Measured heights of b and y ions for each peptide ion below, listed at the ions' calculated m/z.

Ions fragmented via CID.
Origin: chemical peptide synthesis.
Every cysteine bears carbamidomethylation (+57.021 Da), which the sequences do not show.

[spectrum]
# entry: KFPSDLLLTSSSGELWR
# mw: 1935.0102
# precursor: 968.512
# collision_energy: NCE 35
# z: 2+
#m/z  I  Annotation
361.198  8  y2
373.223  2  b3
457.771  2  b8(2+)
460.255  3  b4
474.282  13  y3
508.295  8  b9(2+)
511.749  3  y9(2+)
575.282  25  b5
595.327  5  b11(2+)
603.325  8  y4
624.833  2  y11(2+)
660.346  17  y5
667.354  5  b13(2+)
681.375  3  y12(2+)
688.366  11  b6
731.875  3  b14(2+)
738.888  6  y13(2+)
747.378  24  y6
782.404  6  y14(2+)
788.417  6  b15(2+)
801.451  19  b7
830.931  59  y15(2+)
834.410  44  y7
881.457  5  b16(2+)
904.465  57  y16(2+)
914.535  52  b8
921.442  59  y8
1015.582  21  b9
1022.490  100  y9
1102.614  10  b10
1135.574  89  y10
1189.646  6  b11
1248.658  41  y11
1276.678  5  b12
1333.700  3  b13
1361.742  41  y12
1462.742  5  b14
1476.769  6  y13
1563.801  8  y14
1575.826  6  b15
1660.854  49  y15
1761.906  5  b16
1807.922  3  y16

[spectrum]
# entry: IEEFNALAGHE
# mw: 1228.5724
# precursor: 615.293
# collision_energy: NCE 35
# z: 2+
#m/z  I  Annotation
243.134  32  b2
285.119  6  y2
299.153  1  y6(2+)
342.141  25  y3
356.175  2  y7(2+)
372.177  13  b3
413.178  43  y4
429.709  2  y8(2+)
494.230  6  y9(2+)
519.245  11  b4
526.262  37  y5
541.767  18  b10(2+)
558.751  11  y10(2+)
597.299  51  y6
633.288  6  b5
704.325  12  b6
711.342  31  y7
817.409  17  b7
858.410  39  y8
888.446  14  b8
945.468  5  b9
987.453  100  y9
1082.526  5  b10
1116.496  9  y10

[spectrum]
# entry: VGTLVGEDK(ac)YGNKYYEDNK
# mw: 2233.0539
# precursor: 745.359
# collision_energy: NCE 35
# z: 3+
#m/z  I  Annotation
258.145  1  b3
261.156  3  y2
371.229  3  b4
470.297  7  b5
471.251  2  b9(2+)
505.225  1  y4
565.759  2  y9(2+)
638.314  2  b12(2+)
647.291  3  y10(2+)
656.361  1  b7
668.289  3  y5
702.362  2  b13(2+)
732.344  4  y11(2+)
789.857  7  y12(2+)
831.352  2  y6
854.378  10  y13(2+)
865.425  1  b15(2+)
882.889  100  y14(2+)
932.423  66  y15(2+)
987.460  5  b17(2+)
988.965  10  y16(2+)
1039.489  8  y17(2+)
1044.481  1  b18(2+)
1068.000  11  y18(2+)

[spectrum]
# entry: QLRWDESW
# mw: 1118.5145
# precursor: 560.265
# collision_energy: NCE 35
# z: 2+
#m/z  I  Annotation
205.097  78  y1
292.129  56  y2
292.669  6  b4(2+)
398.251  11  b3
421.172  6  y3
458.220  22  b7(2+)
699.357  17  b5
722.278  11  y5
828.400  50  b6
878.379  17  y6
915.432  100  b7

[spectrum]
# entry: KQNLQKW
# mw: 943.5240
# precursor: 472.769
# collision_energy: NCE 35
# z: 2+
#m/z  I  Annotation
205.097  44  y1
242.648  2  b4(2+)
257.161  11  b2
287.671  1  y4(2+)
306.677  1  b5(2+)
333.192  38  y2
344.692  3  y5(2+)
370.724  5  b6(2+)
371.204  14  b3
408.722  6  y6(2+)
461.251  14  y3
484.288  17  b4
574.335  8  y4
612.346  49  b5
688.378  31  y5
740.441  100  b6
816.436  38  y6

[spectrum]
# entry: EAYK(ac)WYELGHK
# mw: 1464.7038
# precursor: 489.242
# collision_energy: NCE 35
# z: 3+
#m/z  I  Annotation
227.642  2  y4(2+)
292.164  2  y5(2+)
341.193  3  y3
364.150  1  b3
373.695  21  y6(2+)
454.277  4  y4
466.735  100  y7(2+)
551.788  48  y8(2+)
583.320  5  y5
633.319  42  y9(2+)
668.838  2  y10(2+)

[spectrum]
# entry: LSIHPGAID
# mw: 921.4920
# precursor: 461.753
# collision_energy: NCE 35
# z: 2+
#m/z  I  Annotation
134.045  5  y1
201.123  15  b2
226.137  3  b4(2+)
247.129  13  y2
305.153  9  y6(2+)
314.207  2  b3
338.692  6  b7(2+)
361.695  2  y7(2+)
375.187  2  y4
395.235  100  b8(2+)
405.211  3  y8(2+)
451.266  40  b4
472.240  38  y5
548.319  2  b5
605.341  3  b6
609.299  18  y6
676.378  41  b7
722.383  40  y7
789.462  56  b8
809.415  15  y8

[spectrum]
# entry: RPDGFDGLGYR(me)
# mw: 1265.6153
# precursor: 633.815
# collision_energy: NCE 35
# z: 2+
#m/z  I  Annotation
189.135  5  y1
254.161  27  b2
290.166  1  y5(2+)
352.198  4  y2
369.188  46  b3
373.167  9  b7(2+)
409.219  2  y3
426.210  1  b4
429.709  3  b8(2+)
449.725  1  y8(2+)
458.220  3  b9(2+)
522.303  2  y4
539.751  2  b10(2+)
555.764  5  y10(2+)
573.278  4  b5
579.325  100  y5
688.305  70  b6
694.352  3  y6
745.326  2  b7
841.420  2  y7
858.410  5  b8
898.442  96  y8
915.432  7  b9
1013.469  35  y9
1078.495  15  b10
1110.521  13  y10

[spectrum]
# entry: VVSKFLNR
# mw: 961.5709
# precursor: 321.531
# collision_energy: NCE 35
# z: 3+
#m/z  I  Annotation
175.119  1  y1
199.144  11  b2
289.162  1  y2
382.724  100  y6(2+)
402.246  2  y3
432.259  33  y7(2+)
549.314  3  y4